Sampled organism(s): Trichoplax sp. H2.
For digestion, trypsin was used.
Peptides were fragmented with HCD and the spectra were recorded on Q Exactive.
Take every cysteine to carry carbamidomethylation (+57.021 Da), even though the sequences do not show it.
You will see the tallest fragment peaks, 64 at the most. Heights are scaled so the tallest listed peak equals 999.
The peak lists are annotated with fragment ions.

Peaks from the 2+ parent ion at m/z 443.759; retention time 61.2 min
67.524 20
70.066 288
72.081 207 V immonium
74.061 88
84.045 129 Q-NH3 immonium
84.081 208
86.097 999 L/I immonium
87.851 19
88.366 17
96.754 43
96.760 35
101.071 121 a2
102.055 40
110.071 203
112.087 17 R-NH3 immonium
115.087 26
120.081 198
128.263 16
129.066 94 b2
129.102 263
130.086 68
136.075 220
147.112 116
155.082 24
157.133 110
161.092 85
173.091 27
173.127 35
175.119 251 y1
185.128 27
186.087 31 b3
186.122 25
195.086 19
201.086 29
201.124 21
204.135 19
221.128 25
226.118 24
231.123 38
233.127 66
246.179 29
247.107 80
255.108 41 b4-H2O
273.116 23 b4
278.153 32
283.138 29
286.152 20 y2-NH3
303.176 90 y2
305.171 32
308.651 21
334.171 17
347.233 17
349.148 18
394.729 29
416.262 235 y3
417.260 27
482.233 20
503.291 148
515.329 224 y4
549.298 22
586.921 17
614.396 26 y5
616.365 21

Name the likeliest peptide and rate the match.
AGGSVVLQR (firm)

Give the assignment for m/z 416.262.
You are looking at y3 at m/z 416.262, which corresponds to the last 3 residues (LQR), charge 1+.